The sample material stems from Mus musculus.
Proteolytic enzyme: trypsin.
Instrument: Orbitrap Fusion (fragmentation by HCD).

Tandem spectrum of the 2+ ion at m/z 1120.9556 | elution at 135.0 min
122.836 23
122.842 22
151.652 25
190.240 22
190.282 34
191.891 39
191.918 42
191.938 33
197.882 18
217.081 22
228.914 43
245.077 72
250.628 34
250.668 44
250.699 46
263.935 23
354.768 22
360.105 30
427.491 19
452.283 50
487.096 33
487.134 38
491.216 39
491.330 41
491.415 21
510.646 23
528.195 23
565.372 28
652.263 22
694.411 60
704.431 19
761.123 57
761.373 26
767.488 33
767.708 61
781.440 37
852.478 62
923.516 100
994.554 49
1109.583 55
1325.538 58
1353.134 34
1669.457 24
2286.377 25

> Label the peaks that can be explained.
923.516: b6
245.077: y2-H2O
852.478: b5
694.411: b3
1109.583: b8
452.283: b1
994.554: b7
781.440: b4
360.105: y3-H2O
565.372: b2

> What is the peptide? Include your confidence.
[TMTpro]-FLESAAADVS[Phospho]DEDEDED
Chance of being right: 0.99

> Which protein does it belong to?
Striatin (Strn, O55106), residues 236 to 252.

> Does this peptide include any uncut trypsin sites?
No site was missed.

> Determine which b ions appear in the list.
b1, b2, b3, b4, b5, b6, b7 and b8.

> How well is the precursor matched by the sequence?
The computed m/z is 1120.9500; the error is therefore +5.0 ppm.